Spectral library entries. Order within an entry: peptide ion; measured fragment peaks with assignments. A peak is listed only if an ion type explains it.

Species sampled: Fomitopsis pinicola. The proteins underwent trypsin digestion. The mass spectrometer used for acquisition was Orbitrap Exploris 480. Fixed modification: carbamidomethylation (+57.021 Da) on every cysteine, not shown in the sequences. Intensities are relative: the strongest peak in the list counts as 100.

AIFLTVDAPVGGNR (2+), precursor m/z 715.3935
peak(1245.639, 12) "y12"
peak(1098.597, 29) "y11"
peak(985.505, 100) "y10"
peak(884.461, 50) "y9"
peak(785.391, 86) "y8"
peak(670.365, 93) "y7"
peak(599.323, 69) "y6"
peak(362.208, 13) "int(FLT)"
peak(344.197, 19) "int(FLT-H2O)"
peak(332.197, 38) "b3"
peak(261.160, 21) "int(IF)"
peak(254.151, 19) "int(PVG)"
peak(233.166, 33) "int(IF-CO)"
peak(201.125, 14) "int(TV)"
peak(185.128, 49) "b2"
peak(173.129, 10) "int(TV-CO)"
peak(157.134, 39) "a2"
peak(120.081, 87) "imm. F"
Certainty: 99%

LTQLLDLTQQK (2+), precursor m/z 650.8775
peak(1086.608, 15) "y9"
peak(1069.588, 21) "y9-NH3"
peak(958.561, 47) "y8"
peak(845.469, 53) "y7"
peak(732.391, 41) "y6"
peak(617.362, 27) "y5"
peak(535.301, 13) "y9-NH3++"
peak(504.279, 22) "y4"
peak(343.197, 23) "b3"
peak(325.188, 36) "b3-H2O"
peak(275.171, 26) "y2"
peak(258.146, 21) "y2-NH3"
peak(215.139, 55) "b2"
peak(197.129, 30) "b2-H2O"
peak(187.144, 64) "a2"
peak(147.113, 20) "y1"
peak(129.102, 100) "y1-H2O"
Certainty: 99%